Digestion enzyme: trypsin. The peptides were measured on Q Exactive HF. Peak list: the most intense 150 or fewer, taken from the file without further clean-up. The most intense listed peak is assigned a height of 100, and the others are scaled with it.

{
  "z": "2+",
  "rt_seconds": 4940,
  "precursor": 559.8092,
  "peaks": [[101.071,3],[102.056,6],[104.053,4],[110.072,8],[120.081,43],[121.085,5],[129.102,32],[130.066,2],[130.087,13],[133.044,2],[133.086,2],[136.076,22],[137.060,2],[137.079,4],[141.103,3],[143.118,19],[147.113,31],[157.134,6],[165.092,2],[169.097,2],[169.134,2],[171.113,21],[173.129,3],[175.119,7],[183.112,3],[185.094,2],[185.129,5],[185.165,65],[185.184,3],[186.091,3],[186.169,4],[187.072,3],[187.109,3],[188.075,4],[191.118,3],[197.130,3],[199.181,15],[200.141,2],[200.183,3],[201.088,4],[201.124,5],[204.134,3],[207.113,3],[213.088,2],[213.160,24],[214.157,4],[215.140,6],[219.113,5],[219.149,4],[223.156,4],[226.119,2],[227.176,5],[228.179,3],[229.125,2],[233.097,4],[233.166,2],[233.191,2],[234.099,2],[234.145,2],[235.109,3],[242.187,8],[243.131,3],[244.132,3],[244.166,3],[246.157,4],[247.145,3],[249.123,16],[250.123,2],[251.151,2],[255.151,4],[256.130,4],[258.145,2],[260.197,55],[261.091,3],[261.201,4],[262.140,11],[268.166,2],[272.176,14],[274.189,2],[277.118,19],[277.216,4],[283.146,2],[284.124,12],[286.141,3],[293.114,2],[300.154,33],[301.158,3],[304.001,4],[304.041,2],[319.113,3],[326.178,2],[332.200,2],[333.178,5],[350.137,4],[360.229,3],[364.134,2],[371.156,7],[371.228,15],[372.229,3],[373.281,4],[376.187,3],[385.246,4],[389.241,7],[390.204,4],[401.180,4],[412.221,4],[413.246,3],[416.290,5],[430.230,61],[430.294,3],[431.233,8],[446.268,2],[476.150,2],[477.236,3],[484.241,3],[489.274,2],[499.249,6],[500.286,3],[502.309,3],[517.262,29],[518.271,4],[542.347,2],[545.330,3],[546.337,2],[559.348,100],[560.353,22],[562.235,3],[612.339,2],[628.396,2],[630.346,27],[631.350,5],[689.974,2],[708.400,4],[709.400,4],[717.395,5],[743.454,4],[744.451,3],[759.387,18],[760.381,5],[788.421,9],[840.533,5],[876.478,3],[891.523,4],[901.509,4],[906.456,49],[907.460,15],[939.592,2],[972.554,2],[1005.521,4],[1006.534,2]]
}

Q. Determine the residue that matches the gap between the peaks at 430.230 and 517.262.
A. The observed gap, 87.032, agrees with the residue mass of serine (S), 87.032.

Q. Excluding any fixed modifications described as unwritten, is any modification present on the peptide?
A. No, there is none to report.

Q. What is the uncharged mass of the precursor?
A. Multiplying (m/z − 1.00728) by 2 gives a neutral mass of 1117.604 Da.

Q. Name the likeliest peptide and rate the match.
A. IVFEISPADK 99%

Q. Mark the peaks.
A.
147.113 → y1 +K
262.140 → y2 +D
333.178 → y3 +A
430.230 → y4 +P
517.262 → y5 +S
630.346 → y6 +I
759.387 → y7 +E
906.456 → y8 +F
1005.521 → y9 +V
213.160 → b2 +IV
360.229 → b3 +F
489.274 → b4 +E
129.102 → y1-H2O
130.087 → y1-NH3
244.132 → y2-H2O
412.221 → y4-H2O
499.249 → y5-H2O
612.339 → y6-H2O
185.165 → a2
141.103 → internal PA-CO
169.097 → internal PA
173.129 → internal IS-CO
183.112 → internal IS-H2O
185.094 → internal SP
187.072 → internal AD
201.124 → internal IS
219.149 → internal VF-CO
247.145 → internal VF
249.123 → internal FE-CO
256.130 → internal SPA
277.118 → internal FE
284.124 → internal PAD
371.156 → internal SPAD
376.187 → internal VFE
390.204 → internal FEI
477.236 → internal FEIS
102.056 → imm(E)
120.081 → imm(F)
121.085 → imm(F) M+1
186.169 → a2 M+1
431.233 → y4 M+1
631.350 → y6 M+1
907.460 → y8 M+1

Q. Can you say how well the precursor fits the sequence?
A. Referenced to the computed m/z of 559.8082, the error is +1.7 ppm.

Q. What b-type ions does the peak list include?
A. b2, b3 and b4.

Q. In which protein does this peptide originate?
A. Lon protease (lon, A0AAI8ML68), residues 599 to 608.